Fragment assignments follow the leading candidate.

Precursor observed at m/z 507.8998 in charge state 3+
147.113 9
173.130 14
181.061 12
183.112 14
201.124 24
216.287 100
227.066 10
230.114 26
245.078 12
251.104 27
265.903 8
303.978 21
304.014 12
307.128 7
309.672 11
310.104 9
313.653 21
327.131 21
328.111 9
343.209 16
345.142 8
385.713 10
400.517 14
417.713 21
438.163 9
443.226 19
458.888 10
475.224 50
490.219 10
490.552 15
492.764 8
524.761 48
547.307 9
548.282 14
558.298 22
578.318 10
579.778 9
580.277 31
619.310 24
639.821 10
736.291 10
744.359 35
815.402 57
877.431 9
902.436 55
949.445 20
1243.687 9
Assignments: 147.113 y1, 227.066 b2-H2O, 245.078 b2, 309.672 y5²⁺, 327.131 internal DTQ-H2O, 328.111 b3-H2O, 345.142 internal DTQ, 385.713 y7-CH4SO²⁺, 417.713 y7²⁺, 443.226 y8-CH4SO²⁺, 475.224 y8²⁺, 492.764 y9-CH4SO²⁺, 524.761 y9²⁺, 547.307 y4, 579.778 y10-H2O²⁺, 580.277 y10-NH3²⁺, 949.445 y8
Likeliest peptide: EDTQVDSEARPM(ox)K
Confidence in the match: 99%
Runners-up: none found
Modified residues: oxidation on M12; Calculated mass: 1520.6777 Da; Matched intensity: 33%; Backbone bonds with an ion: 7 of 12; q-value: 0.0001; Protein match: Neural cell adhesion molecule L1 (L1CAM, A0A3Q1MLS9); Observed mass: 1520.678 Da
Likely also present: ISAGESQPAR (2+, m/z 508.26): 201.124 b2, 343.209 y3, 558.298 y5, 815.402 y8, 902.436 y9

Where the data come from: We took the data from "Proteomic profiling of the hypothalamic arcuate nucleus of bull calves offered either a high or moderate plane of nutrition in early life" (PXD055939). The sample was taken from Bos taurus. Tissue homogenised with beads, protein extracted and digested with the PreOmics iST kit; peptides in 3% acetonitrile/0.1% formic acid analysed by label-free nanoLC-MS/MS on an M-Class UPLC coupled to a Q Exactive HF-X; MaxQuant/Andromeda search. Sample conditions: material: hypothalamic arcuate nucleus. Proteins were subjected to digestion with trypsin. Precursor fragmentation: HCD.